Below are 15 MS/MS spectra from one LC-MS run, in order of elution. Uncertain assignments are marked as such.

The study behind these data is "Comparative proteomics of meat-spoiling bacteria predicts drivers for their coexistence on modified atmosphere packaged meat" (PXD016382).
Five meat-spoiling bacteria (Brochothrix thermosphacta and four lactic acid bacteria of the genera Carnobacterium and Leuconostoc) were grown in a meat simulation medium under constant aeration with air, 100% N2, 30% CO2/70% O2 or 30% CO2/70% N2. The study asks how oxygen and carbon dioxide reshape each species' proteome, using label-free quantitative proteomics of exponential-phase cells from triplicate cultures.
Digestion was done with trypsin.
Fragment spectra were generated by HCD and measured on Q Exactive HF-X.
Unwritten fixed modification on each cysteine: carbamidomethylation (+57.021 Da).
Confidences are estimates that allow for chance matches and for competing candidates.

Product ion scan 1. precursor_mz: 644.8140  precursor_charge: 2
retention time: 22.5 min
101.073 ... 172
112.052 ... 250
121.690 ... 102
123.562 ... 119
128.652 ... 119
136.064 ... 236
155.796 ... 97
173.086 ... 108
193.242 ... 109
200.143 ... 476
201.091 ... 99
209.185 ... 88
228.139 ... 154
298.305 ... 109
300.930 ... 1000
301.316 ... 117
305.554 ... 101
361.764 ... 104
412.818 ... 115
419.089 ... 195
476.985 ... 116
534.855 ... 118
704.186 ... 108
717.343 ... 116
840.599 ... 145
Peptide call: unassigned

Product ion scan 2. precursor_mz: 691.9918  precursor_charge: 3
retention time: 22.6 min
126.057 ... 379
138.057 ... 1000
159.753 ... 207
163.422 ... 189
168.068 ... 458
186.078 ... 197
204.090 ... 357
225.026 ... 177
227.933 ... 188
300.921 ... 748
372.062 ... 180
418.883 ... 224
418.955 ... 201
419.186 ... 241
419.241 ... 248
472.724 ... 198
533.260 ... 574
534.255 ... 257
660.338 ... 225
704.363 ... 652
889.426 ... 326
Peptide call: no confident match

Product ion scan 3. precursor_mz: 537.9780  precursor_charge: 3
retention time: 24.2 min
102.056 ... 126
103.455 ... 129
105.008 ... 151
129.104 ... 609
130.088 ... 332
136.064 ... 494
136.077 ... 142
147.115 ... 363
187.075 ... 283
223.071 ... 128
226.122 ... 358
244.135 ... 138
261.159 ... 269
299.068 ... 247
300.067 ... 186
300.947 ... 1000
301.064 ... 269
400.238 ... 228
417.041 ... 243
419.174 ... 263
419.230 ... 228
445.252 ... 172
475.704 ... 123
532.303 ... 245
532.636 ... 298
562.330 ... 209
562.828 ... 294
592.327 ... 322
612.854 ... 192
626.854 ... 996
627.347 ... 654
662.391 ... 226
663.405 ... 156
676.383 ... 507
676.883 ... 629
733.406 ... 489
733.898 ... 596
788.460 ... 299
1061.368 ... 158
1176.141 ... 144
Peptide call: no reliable match

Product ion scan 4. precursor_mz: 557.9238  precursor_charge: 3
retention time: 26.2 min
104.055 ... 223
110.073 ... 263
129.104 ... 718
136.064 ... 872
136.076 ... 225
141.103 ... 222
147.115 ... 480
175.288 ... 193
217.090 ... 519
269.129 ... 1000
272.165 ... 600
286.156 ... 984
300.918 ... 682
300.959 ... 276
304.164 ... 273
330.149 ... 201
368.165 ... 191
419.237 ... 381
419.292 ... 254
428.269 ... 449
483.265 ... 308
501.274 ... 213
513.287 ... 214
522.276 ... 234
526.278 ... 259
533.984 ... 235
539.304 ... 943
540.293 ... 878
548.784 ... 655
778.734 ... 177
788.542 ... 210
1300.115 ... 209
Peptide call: no reliable match

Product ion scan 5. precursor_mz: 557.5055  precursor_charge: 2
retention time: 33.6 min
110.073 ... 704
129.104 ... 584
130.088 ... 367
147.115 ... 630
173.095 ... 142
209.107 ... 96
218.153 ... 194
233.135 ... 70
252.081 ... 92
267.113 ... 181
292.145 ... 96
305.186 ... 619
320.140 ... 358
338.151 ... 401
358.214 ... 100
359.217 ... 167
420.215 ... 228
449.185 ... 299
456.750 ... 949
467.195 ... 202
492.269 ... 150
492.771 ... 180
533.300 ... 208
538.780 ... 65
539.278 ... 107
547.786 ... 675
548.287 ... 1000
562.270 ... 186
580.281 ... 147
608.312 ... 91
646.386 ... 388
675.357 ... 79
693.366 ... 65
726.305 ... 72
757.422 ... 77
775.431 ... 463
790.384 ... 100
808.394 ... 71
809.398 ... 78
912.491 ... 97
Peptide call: unassigned

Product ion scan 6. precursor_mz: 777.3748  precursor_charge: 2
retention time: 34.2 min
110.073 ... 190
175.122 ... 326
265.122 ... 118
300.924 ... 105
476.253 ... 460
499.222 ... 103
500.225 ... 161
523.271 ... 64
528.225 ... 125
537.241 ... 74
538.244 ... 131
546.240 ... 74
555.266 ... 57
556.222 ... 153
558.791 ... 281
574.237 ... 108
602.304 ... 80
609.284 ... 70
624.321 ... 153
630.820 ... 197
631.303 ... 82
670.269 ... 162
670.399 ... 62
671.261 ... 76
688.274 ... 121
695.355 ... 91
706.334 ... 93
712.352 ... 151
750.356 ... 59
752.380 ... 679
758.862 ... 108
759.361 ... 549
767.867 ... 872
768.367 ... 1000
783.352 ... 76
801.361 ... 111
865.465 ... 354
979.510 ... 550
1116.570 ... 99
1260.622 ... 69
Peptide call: no confident match

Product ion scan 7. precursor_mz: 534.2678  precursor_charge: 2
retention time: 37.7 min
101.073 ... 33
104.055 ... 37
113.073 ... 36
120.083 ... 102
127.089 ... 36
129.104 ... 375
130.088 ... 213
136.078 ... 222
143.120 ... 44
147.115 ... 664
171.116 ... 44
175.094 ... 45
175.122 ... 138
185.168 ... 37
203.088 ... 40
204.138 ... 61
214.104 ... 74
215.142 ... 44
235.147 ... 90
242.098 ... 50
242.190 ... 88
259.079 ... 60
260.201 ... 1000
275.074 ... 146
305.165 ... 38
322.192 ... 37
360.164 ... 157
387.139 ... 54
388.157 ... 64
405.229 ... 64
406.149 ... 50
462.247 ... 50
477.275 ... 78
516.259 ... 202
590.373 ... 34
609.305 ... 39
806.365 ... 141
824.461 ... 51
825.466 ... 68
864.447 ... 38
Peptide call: no peptide assigned

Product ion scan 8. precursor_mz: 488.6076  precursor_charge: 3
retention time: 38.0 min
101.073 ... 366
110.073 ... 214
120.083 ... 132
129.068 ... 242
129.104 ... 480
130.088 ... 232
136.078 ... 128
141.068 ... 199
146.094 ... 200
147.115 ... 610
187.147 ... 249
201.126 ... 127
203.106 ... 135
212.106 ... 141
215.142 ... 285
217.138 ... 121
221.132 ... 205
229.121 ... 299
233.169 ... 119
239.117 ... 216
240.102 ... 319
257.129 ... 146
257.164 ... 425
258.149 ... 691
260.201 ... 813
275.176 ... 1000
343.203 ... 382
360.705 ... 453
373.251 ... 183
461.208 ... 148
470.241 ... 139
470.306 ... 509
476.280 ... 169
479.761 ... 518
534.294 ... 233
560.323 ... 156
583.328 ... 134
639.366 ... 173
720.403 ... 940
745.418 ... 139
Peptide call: no reliable match

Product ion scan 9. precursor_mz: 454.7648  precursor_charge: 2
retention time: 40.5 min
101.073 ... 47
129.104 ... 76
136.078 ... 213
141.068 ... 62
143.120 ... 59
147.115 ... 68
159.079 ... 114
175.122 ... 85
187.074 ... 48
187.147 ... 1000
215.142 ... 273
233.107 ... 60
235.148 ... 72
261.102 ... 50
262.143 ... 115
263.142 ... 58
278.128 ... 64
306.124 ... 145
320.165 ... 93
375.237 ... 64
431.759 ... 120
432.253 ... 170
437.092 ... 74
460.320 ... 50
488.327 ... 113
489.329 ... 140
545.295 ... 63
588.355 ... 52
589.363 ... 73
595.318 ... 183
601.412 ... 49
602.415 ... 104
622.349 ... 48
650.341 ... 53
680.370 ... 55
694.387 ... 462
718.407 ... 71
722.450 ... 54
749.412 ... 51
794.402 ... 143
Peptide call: TIVYGLDK
Chance of being right: 90%
Also possible: none found
Fragment matches:
101.073 ... 47 n/a
129.104 ... 76 y1-H2O
136.078 ... 213 imm Y
141.068 ... 62 n/a
143.120 ... 59 n/a
147.115 ... 68 y1
159.079 ... 114 n/a
175.122 ... 85 n/a
187.074 ... 48 n/a
187.147 ... 1000 a2
215.142 ... 273 b2
233.107 ... 60 n/a
235.148 ... 72 internal-VY-CO
261.102 ... 50 n/a
262.143 ... 115 y2
263.142 ... 58 internal-VY
278.128 ... 64 n/a
306.124 ... 145 n/a
320.165 ... 93 internal-VYG
375.237 ... 64 n/a
431.759 ... 120 n/a
432.253 ... 170 y4
437.092 ... 74 n/a
460.320 ... 50 n/a
488.327 ... 113 n/a
489.329 ... 140 n/a
545.295 ... 63 n/a
588.355 ... 52 n/a
589.363 ... 73 n/a
595.318 ... 183 y5
601.412 ... 49 n/a
602.415 ... 104 n/a
622.349 ... 48 n/a
650.341 ... 53 n/a
680.370 ... 55 n/a
694.387 ... 462 y6
718.407 ... 71 n/a
722.450 ... 54 n/a
749.412 ... 51 n/a
794.402 ... 143 n/a

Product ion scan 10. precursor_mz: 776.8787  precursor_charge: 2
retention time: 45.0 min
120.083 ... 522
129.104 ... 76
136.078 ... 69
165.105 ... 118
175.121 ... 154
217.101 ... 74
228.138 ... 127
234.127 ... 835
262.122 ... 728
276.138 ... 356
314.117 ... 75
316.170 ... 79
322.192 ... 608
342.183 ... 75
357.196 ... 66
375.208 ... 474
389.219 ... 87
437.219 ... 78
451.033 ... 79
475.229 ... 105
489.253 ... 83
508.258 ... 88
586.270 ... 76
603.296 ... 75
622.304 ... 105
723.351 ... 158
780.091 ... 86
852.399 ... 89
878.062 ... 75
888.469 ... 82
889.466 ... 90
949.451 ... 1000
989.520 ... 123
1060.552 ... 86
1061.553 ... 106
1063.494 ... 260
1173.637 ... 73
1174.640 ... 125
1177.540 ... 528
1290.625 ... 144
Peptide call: NFINNPETNADFR as its M+1 isotope
Chance of being right: 90%
Also possible: none found
Fragment matches:
120.083 ... 522 imm F
129.104 ... 76 n/a
136.078 ... 69 n/a
165.105 ... 118 n/a
175.121 ... 154 y1
217.101 ... 74 n/a
228.138 ... 127 internal-IN
234.127 ... 835 a2
262.122 ... 728 b2
276.138 ... 356 n/a
314.117 ... 75 n/a
316.170 ... 79 n/a
322.192 ... 608 y2
342.183 ... 75 internal-INN
357.196 ... 66 b3-H2O
375.208 ... 474 b3
389.219 ... 87 n/a
437.219 ... 78 y3
451.033 ... 79 n/a
475.229 ... 105 y8^2
489.253 ... 83 b4
508.258 ... 88 y4
586.270 ... 76 b5-NH3
603.296 ... 75 b5
622.304 ... 105 y5
723.351 ... 158 y6
780.091 ... 86 n/a
852.399 ... 89 y7
878.062 ... 75 n/a
888.469 ... 82 n/a
889.466 ... 90 n/a
949.451 ... 1000 y8
989.520 ... 123 n/a
1060.552 ... 86 n/a
1061.553 ... 106 n/a
1063.494 ... 260 y9
1173.637 ... 73 n/a
1174.640 ... 125 n/a
1177.540 ... 528 y10
1290.625 ... 144 y11

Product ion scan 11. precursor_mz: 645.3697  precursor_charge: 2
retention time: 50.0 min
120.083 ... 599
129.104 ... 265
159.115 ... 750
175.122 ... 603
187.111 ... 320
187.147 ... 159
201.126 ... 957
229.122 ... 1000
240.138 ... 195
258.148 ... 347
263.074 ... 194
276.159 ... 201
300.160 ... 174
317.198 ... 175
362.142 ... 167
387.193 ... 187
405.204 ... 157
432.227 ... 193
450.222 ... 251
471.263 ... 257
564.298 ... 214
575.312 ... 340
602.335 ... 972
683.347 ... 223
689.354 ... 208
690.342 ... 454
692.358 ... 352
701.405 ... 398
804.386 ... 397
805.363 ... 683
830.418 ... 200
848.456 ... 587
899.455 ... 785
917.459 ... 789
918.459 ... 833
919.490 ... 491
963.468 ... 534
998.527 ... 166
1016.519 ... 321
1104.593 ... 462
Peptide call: LSGIAPQESIFK
Chance of being right: 80%
Also possible: none found
Fragment matches:
120.083 ... 599 imm F
129.104 ... 265 n/a
159.115 ... 750 n/a
175.122 ... 603 n/a
187.111 ... 320 n/a
187.147 ... 159 n/a
201.126 ... 957 b2
229.122 ... 1000 n/a
240.138 ... 195 b3-H2O
258.148 ... 347 b3
263.074 ... 194 n/a
276.159 ... 201 n/a
300.160 ... 174 n/a
317.198 ... 175 n/a
362.142 ... 167 n/a
387.193 ... 187 n/a
405.204 ... 157 n/a
432.227 ... 193 n/a
450.222 ... 251 n/a
471.263 ... 257 n/a
564.298 ... 214 n/a
575.312 ... 340 n/a
602.335 ... 972 n/a
683.347 ... 223 n/a
689.354 ... 208 n/a
690.342 ... 454 n/a
692.358 ... 352 n/a
701.405 ... 398 n/a
804.386 ... 397 n/a
805.363 ... 683 n/a
830.418 ... 200 n/a
848.456 ... 587 y7
899.455 ... 785 n/a
917.459 ... 789 n/a
918.459 ... 833 n/a
919.490 ... 491 y8
963.468 ... 534 n/a
998.527 ... 166 n/a
1016.519 ... 321 n/a
1104.593 ... 462 n/a

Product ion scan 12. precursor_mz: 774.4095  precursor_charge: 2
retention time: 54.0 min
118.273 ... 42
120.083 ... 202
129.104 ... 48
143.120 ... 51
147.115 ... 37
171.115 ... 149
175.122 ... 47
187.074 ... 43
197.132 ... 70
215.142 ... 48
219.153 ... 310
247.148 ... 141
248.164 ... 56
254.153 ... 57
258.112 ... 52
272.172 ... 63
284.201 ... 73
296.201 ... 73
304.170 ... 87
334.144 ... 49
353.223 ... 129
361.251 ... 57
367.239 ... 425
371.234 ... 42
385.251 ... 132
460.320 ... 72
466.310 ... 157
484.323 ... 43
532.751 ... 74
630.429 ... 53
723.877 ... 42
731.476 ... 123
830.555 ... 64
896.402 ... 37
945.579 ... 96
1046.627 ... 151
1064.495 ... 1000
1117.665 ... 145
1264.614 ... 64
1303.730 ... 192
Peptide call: none found

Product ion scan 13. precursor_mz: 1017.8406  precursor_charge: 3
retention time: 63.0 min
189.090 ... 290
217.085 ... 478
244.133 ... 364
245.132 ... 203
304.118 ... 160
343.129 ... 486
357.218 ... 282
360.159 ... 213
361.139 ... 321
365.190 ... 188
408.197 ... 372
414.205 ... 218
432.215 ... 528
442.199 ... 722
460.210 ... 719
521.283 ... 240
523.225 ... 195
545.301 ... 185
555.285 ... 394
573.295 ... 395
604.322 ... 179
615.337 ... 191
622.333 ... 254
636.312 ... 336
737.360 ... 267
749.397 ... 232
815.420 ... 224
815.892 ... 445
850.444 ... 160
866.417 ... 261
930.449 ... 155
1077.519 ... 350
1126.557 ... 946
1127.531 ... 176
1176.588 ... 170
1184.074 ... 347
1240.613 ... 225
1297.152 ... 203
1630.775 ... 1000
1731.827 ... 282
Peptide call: unassigned

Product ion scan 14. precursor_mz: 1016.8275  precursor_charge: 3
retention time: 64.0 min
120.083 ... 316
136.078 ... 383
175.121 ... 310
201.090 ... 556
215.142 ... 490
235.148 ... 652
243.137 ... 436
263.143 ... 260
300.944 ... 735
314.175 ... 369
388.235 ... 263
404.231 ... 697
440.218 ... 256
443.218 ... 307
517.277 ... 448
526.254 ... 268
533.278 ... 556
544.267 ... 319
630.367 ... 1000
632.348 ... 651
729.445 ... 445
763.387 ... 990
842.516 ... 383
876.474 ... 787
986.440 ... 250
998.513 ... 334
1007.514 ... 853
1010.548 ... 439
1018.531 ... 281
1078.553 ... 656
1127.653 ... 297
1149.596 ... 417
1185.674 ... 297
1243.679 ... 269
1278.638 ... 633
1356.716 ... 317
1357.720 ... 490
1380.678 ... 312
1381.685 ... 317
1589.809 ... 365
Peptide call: not identified

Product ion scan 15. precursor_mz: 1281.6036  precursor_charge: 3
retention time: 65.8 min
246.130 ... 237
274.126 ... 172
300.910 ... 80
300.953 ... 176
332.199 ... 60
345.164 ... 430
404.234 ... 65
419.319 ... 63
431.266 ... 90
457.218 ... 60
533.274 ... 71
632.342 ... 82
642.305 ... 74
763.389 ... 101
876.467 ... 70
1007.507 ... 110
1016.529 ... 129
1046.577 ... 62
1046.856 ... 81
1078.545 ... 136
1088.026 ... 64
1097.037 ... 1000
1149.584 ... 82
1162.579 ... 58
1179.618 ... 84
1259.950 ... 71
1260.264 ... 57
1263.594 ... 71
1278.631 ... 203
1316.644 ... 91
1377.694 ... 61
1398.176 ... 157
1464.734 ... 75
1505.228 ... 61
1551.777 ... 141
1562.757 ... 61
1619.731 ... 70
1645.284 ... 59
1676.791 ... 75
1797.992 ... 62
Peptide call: CLAFNNDNVYMTEDIM[Oxidation]DFWRPLYSETAVVQGK
Chance of being right: 50%
Also possible: CLAFNNDNVYM[Oxidation]TEDIMDFWRPLYSETAVVQGK 10%
Same sequence; the site is what is uncertain.
Fragment matches for the first candidate:
246.130 ... 237 a2
274.126 ... 172 b2
300.910 ... 80 n/a
300.953 ... 176 n/a
332.199 ... 60 y3
345.164 ... 430 b3
404.234 ... 65 n/a
419.319 ... 63 n/a
431.266 ... 90 y4
457.218 ... 60 n/a
533.274 ... 71 n/a
632.342 ... 82 n/a
642.305 ... 74 n/a
763.389 ... 101 n/a
876.467 ... 70 n/a
1007.507 ... 110 n/a
1016.529 ... 129 n/a
1046.577 ... 62 n/a
1046.856 ... 81 n/a
1078.545 ... 136 n/a
1088.026 ... 64 n/a
1097.037 ... 1000 n/a
1149.584 ... 82 n/a
1162.579 ... 58 n/a
1179.618 ... 84 n/a
1259.950 ... 71 n/a
1260.264 ... 57 n/a
1263.594 ... 71 n/a
1278.631 ... 203 n/a
1316.644 ... 91 y22^2
1377.694 ... 61 n/a
1398.176 ... 157 y23^2
1464.734 ... 75 n/a
1505.228 ... 61 n/a
1551.777 ... 141 n/a
1562.757 ... 61 n/a
1619.731 ... 70 n/a
1645.284 ... 59 n/a
1676.791 ... 75 n/a
1797.992 ... 62 n/a